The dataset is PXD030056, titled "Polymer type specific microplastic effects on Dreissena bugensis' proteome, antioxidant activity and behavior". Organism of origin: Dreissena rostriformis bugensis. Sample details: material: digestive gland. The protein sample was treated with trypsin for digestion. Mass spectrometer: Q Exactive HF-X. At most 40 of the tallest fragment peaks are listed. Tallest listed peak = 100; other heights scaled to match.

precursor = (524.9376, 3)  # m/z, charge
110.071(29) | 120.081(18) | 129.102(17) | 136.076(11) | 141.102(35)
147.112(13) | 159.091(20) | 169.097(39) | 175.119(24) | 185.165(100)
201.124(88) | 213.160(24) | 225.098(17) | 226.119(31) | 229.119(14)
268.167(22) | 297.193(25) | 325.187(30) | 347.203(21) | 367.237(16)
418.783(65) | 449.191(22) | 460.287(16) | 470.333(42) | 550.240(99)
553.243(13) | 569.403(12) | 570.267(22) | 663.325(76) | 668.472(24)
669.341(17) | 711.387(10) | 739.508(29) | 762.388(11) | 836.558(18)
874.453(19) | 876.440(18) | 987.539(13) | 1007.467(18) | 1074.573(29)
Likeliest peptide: AGIPAGVMNVVTC(+71.04)NR
Confidence in the match: less likely
Observed mass: 1571.791 Da
Identified fragments: 175.12 -> y1, 663.33 -> y5, 762.39 -> y6, 876.44 -> y7, 1007.47 -> y8